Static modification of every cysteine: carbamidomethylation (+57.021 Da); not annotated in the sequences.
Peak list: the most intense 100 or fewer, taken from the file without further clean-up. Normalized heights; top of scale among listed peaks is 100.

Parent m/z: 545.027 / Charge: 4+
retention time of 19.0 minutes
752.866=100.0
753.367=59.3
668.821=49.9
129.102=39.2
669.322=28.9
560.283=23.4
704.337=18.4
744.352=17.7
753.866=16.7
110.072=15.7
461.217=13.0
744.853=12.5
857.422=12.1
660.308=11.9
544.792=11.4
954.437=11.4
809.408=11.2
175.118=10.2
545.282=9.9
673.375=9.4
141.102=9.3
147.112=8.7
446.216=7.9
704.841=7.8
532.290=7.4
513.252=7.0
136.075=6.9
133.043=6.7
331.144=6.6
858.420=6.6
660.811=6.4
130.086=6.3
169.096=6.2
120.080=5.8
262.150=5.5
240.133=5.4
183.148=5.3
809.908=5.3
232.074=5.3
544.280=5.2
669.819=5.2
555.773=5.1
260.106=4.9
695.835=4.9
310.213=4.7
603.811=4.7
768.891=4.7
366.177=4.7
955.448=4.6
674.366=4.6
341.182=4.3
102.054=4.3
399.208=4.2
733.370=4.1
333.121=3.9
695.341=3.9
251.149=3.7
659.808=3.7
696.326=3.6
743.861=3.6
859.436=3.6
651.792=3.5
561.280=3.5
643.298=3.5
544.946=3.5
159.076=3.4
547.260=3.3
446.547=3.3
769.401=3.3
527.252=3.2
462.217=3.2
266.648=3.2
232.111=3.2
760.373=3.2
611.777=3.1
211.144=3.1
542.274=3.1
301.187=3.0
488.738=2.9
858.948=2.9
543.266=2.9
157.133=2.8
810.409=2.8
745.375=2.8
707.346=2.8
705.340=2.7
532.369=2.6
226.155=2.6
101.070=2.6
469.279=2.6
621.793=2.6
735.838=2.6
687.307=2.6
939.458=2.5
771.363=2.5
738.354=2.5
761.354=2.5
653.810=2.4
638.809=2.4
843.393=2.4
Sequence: KTACVLPAPERPSQENHSR - 99%
PTMs: only the fixed ones
Molecular formula: C90H149N31O30S
Theoretical neutral mass: 2176.0807 Da
Explained intensity: 71%
Bond coverage: 12 of 18
Order not fixed by the main ion series: K1-A3, P9-E10, P12-E15
Fragment ions: 175.12 is y1, 262.15 is y2, 399.21 is y3, 513.25 is y4, 954.44 is y8, 555.77 is y9^2, 668.82 is y11^2, 446.22 is y11^3, 704.34 is y12^2, 752.87 is y13^2, 809.41 is y14^2, 858.95 is y15^2, 301.19 is b3, 461.22 is b4, 560.28 is b5, 673.38 is b6, 547.26 is y9-NH3^2, 611.78 is y10-NH3^2, 660.31 is y11-NH3^2, 743.86 is y13-H2O^2, 744.35 is y13-NH3^2, 542.27 is b5-H2O, 532.29 is a5, 141.10 is int. PA-CO, 169.10 is int. PA, 183.15 is int. LP-CO, 211.14 is int. LP, 232.07 is int. AC, 232.11 is int. CV-CO, 260.11 is int. CV, 310.21 is int. VLP, 331.14 is int. ACV, 333.12 is int. TAC, 695.34 is int. PERPSQ, 101.07 is immonium Q, 102.05 is immonium E, 110.07 is immonium H, 133.04 is immonium C(cam), 446.55 is y11^3 isotope, 462.22 is b4 isotope, 660.81 is y11-NH3^2 isotope, 669.32 is y11^2 isotope, 669.82 is y11^2 2nd isotope, 704.84 is y12^2 isotope, 705.34 is y12^2 2nd isotope, 744.85 is y13-NH3^2 isotope, 753.37 is y13^2 isotope, 753.87 is y13^2 2nd isotope, 809.91 is y14^2 isotope, 810.41 is y14^2 2nd isotope, 955.45 is y8 isotope

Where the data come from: Sample details: run type: standard. MS/MS fragmentation: HCD. Origin: chemical peptide synthesis.